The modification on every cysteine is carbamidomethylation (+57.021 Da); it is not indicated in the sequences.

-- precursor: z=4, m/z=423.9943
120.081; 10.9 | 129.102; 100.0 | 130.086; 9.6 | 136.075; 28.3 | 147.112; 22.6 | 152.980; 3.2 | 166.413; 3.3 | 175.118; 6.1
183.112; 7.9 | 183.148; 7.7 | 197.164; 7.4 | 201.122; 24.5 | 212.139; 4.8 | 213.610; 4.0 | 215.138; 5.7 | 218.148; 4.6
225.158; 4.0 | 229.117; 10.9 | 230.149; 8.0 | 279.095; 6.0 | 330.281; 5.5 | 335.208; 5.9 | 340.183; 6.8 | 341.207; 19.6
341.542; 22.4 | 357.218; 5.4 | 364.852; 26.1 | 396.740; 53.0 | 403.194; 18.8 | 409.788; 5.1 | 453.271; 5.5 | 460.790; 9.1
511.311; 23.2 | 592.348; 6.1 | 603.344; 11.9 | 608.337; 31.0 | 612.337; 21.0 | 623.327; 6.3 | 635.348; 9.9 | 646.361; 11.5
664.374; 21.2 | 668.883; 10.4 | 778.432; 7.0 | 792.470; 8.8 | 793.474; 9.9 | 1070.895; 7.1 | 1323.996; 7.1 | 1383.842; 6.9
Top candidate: KLDLSDTKSIRAFAK
Assignment confidence: very high, 99%
Alternatives: none in contention
Calculated monoisotopic mass: 1691.9570 Da
Precursor error: -5.3 ppm
Intensity explained: 62%
Observed mass: 1691.948 Da
Assigned peaks: 120.08 is immonium F, 129.10 is y1-H2O, 130.09 is y1-NH3, 147.11 is y1, 183.11 is y3++, 201.12 is y2-NH3, 212.14 is internal TK-H2O, 218.15 is y2, 225.16 is b2-NH3, 229.12 is internal LD, 230.15 is internal TK, 340.18 is b3-NH3, 341.21 is y9+++, 341.54 is y9+++ iso1, 357.22 is b3, 396.74 is y7++, 453.27 is b4-NH3, 460.79 is y8++, 511.31 is y9++, 592.35 is y5, 603.34 is y11-H2O++, 612.34 is y11++, 668.88 is y12++, 792.47 is y7

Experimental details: The sample material stems from Homo sapiens. Digestion was done with trypsin. The fragments were produced by HCD.